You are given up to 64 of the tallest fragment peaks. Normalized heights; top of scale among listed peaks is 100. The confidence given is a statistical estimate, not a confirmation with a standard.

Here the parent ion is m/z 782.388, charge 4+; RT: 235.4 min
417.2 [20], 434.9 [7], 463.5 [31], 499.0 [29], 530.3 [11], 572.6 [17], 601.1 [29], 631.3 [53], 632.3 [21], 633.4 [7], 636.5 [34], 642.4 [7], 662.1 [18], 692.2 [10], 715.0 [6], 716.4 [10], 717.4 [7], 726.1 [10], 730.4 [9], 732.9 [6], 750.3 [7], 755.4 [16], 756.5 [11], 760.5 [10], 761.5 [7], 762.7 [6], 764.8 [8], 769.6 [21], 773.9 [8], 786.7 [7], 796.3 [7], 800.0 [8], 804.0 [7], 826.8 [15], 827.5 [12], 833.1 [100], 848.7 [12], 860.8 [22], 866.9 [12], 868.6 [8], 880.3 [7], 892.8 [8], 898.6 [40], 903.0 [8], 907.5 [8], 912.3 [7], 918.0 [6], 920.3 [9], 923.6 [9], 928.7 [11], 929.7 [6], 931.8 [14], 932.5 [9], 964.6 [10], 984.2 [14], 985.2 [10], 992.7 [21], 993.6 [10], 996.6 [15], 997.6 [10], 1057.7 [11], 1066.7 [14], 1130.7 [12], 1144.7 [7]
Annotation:
417.2,y4+
530.3,y5+
631.3,y6+
730.4,y7+
726.1,y13++
769.6,y14++
848.7,y16++
928.7,y17++
992.7,y19++
642.4,b4+
755.4,b5+
868.6,b6+
463.5,b7++
996.6,b8+
636.5,b11++
903.0,b16++
931.8,b17++
827.5,y8-NH3+
907.5,b7-H2O+
632.3,y6+ 13C
997.6,b8+ 13C
First choice: (tmt)-VVDVILGAFGAC(cam)SASQGC(cam)M(ox)NNVTLGNAR (0.99)
Intensity explained: 38%; Bond coverage: 16 of 27; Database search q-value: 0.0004; Protein: 5-oxoprolinase (Oplah, P97608); Measured neutral mass: 3125.523 Da; Order not shown by the fragments: V1-V4, G10-A11, S13-A14, C18-N21, G25-R28

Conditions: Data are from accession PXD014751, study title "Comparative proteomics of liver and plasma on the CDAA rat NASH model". Organism: Rattus norvegicus. Rats were fed a choline-deficient L-amino acid-defined (CDAA) diet with cholesterol to induce NASH or a choline-supplemented (CSAA) control diet, and liver and plasma were profiled by TMT proteomics at 12 weeks to find fibrosis-predictive plasma biomarkers. Healthy and diseased animals were distributed equally across TMT plexes, and the results were integrated with liver RNA-Seq and histology. The sample: strain: Han Wistar (RjHan:WI); time: 12 weeks on diet; diet: CDAA and CSAA animals mixed in one TMT plex. The digest was prepared with trypsin. For these measurements the instrument was Orbitrap Fusion Lumos and fragmentation was done by CID. MS2 resolution: low (0.5 m/z tolerance).